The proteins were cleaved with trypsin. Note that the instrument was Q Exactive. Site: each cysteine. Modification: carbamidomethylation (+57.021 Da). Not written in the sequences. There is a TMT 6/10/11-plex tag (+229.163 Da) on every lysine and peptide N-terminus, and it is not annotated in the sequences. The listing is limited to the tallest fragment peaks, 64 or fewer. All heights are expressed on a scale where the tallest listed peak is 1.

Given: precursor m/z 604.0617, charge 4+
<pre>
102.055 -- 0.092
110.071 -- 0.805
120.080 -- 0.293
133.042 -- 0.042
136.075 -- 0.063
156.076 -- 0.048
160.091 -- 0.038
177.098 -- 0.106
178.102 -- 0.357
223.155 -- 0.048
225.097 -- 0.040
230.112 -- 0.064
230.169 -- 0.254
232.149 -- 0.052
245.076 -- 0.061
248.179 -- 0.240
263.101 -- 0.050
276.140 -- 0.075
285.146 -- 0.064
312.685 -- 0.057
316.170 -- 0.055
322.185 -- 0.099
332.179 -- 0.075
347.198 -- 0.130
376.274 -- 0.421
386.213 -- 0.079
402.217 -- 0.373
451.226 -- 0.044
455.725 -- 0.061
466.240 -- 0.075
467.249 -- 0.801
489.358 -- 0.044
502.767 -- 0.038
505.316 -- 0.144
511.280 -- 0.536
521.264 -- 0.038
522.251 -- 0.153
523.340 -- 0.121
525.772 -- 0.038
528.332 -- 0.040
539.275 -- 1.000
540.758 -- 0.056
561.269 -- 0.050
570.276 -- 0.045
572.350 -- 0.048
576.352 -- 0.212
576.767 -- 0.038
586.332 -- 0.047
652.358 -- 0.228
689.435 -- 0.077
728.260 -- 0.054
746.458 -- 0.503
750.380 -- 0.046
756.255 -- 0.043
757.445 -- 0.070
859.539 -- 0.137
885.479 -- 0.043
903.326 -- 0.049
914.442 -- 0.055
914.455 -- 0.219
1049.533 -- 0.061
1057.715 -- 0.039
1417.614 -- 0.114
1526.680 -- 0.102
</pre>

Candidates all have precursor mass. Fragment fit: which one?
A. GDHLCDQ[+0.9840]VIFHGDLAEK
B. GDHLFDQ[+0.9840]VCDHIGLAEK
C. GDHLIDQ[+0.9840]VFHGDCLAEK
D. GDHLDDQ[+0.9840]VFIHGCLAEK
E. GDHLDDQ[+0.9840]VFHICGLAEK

B fits best.

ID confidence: near certain, 98%
What each peak is: 102.055 [E immonium], 110.071 [H immonium], 120.080 [F immonium], 133.042 [C(cam) immonium], 230.169 [tag ion], 245.076 [internal DQ[+0.9840]], 263.101 [internal FD], 376.274 [y1], 402.217 [b2], 505.316 [y2], 511.280 [a3], 521.264 [b3-18], 522.251 [b7^2], 539.275 [b3], 576.352 [y3], 652.358 [b4], 689.435 [y4], 746.458 [y5], 750.380 [y11^2], 859.539 [y6], 914.455 [b6], 1417.614 [b10]